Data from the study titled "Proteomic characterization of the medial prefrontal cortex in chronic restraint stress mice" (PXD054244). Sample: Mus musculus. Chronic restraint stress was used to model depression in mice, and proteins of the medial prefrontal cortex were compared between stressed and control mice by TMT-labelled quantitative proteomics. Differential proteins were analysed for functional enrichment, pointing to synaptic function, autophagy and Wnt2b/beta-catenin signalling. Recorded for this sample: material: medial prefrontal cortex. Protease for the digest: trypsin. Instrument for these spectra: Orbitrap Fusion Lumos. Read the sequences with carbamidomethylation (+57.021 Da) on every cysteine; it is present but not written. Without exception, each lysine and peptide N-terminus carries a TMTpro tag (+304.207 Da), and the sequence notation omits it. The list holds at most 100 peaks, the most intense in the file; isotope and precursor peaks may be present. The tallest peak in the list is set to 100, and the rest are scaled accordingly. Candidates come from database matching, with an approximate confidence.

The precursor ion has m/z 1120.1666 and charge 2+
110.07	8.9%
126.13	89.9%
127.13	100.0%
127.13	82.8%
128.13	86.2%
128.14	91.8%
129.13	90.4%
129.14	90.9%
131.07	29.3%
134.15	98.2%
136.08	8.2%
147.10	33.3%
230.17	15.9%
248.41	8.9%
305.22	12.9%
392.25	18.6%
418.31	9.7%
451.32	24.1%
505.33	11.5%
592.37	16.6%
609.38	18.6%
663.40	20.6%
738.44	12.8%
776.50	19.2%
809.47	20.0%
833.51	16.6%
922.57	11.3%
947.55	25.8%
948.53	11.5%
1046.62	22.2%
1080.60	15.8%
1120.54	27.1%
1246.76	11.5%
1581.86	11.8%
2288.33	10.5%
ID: SLSALGNVISALAEGTK (prob. 99%)
Modified residues: only the fixed ones | Precursor error: +4.7 ppm | Backbone bonds with an ion: 13 of 16
Ions assigned:
- reporter, 127.13
- reporter, 134.15
- reporter, 128.14
- reporter, 129.14
- reporter, 129.13
- reporter, 126.13
- reporter, 128.13
- reporter, 127.13
- b7, 947.55
- y1, 451.32
- b8, 1046.62
- b4, 663.40
- y5, 809.47
- b5, 776.50
- y3, 609.38
- b1, 392.25
- b6, 833.51
- b3, 592.37
- cleaved tag, 305.22
- y4, 738.44
- b2, 505.33
- y6, 922.57